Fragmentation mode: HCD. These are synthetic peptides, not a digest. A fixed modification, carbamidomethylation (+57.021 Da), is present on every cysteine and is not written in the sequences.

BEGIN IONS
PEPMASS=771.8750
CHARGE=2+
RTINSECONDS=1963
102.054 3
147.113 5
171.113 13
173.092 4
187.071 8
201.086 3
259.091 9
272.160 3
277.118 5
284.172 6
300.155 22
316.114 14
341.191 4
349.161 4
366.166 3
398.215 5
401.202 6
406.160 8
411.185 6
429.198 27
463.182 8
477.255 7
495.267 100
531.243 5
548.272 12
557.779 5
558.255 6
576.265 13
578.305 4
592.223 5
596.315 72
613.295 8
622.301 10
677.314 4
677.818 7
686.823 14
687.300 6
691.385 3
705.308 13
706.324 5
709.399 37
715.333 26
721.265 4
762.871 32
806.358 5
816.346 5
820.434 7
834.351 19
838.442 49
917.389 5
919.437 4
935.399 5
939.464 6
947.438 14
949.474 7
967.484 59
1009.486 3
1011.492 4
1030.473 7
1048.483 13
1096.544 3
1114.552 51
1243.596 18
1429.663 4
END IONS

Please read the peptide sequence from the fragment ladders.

At charge 2+, a precursor m/z of 771.8750 gives a neutral mass of 1541.735 Da.

y ions in order from the C-terminus, measured from water plus a proton (19.018):
y1 147.113: +128.095 = K
y2 284.172: +137.059 = H
y3 341.191: +57.019 = G
y4 398.215: +57.024 = G
y5 495.267: +97.052 = P
y6 596.315: +101.048 = T
y7 709.399: +113.084 = L/I
y8 838.442: +129.043 = E
y9 967.484: +129.042 = E
y10 1114.552: +147.068 = F
y11 1243.596: +129.044 = E
y? 1429.663: +186.067 = a gap that could be W, or A + D, or E + G
From the end of the y ladder to the whole peptide (MH+): 113.08 = L/I

Reading from the N-terminal end, the b series starts at a proton (1.007):
b2 171.113: +170.106 = a gap that could be A + V, or G + L/I
b3 300.155: +129.042 = E
b4 429.198: +129.043 = E
b5 576.265: +147.067 = F
b6 705.308: +129.043 = E
b7 834.351: +129.043 = E
b8 947.438: +113.087 = L/I
b9 1048.483: +101.045 = T

Between the cleavages of b 171.113 and y 1429.663, by the precursor mass: 57.03 = G

Match = LGEEFEEITPGGHK, mass (calc.) = 1541.736 Da. Note that the steps do not separate L from I.

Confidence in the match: 99%
Identified fragments: 102.05 [imm. E], 147.11 [y1], 171.11 [b2], 187.07 [int(GE)], 259.09 [int(EE)], 272.16 [a3], 277.12 [int(EF)], 284.17 [y2], 300.16 [b3], 316.11 [int(GEE)], 341.19 [y3], 349.16 [int(PGGH)], 398.22 [y4], 401.20 [a4], 406.16 [int(EEF)], 411.19 [b4-H2O], 429.20 [b4], 463.18 [int(GEEF)], 495.27 [y5], 548.27 [a5], 557.78 [y10^2], 558.26 [b5-H2O], 576.27 [b5], 578.31 [y6-H2O], 596.32 [y6], 613.30 [y11-H2O^2], 622.30 [y11^2], 677.31 [a6], 677.82 [y12-H2O^2], 686.82 [y12^2], 687.30 [b6-H2O], 691.39 [y7-H2O], 705.31 [b6], 706.32 [y13-H2O^2], 709.40 [y7], 715.33 [y13^2], 762.87 [prec-H2O^2], 806.36 [a7], 816.35 [b7-H2O], 820.43 [y8-H2O], 834.35 [b7], 838.44 [y8], 919.44 [a8], 947.44 [b8], 949.47 [y9-H2O], 967.48 [y9], 1030.47 [b9-H2O], 1048.48 [b9], 1096.54 [y10-H2O], 1114.55 [y10], 1243.60 [y11], 1429.66 [y13]